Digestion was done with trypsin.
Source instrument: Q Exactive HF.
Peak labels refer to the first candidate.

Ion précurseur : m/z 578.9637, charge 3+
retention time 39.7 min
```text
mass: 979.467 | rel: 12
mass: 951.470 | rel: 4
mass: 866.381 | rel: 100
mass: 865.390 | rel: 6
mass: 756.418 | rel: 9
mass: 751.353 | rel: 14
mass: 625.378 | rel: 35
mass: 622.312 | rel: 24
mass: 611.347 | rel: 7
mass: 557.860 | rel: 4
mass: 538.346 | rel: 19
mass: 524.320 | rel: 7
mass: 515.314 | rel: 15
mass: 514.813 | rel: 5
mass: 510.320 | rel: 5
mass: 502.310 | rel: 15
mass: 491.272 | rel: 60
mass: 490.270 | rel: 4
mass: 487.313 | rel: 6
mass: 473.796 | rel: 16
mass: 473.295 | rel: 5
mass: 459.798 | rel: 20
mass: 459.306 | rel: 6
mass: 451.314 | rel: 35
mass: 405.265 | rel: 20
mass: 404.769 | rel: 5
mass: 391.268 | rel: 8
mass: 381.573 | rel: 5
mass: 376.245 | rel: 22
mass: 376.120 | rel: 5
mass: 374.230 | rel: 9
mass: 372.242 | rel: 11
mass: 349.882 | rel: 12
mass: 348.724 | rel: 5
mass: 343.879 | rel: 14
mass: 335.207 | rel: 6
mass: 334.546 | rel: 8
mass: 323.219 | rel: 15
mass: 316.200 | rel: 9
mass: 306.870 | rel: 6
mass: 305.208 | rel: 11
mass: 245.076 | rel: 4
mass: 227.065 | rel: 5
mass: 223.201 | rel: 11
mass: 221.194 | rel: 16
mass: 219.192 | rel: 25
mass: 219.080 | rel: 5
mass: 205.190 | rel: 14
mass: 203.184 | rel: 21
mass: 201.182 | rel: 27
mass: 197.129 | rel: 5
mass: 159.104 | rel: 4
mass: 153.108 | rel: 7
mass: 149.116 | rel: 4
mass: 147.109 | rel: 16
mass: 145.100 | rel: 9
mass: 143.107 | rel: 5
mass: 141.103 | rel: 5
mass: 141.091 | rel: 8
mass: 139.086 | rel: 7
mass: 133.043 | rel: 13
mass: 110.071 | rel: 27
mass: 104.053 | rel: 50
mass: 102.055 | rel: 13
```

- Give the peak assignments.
  - 451.314: y1
- 538.346: y2
- 625.378: y3
- 756.418: y4
- 376.245: b1
- 491.272: b2
- 622.312: b3
- 751.353: b4
- 866.381: b5
- 979.467: b6
- 951.470: a6
- 219.080: internal-MS
- 227.065: internal-ED-H2O
- 245.076: internal-ED
- 102.055: imm(E)
- 104.053: imm(M)
- 305.208: tag ion

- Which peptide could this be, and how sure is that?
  {"[iTRAQ8plex]-ADMEDLMSSK[iTRAQ8plex]": 0.99}

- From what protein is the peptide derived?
  Myosin-10 (MYH10, A0A452F6C9), residues 1510 to 1519; number of other genes with the same peptide: 3.

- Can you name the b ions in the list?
  b1, b2, b3, b4, b5 and b6.

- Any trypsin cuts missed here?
  None present.

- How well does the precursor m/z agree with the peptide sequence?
  -5.6 ppm, based on a calculated m/z of 578.9669.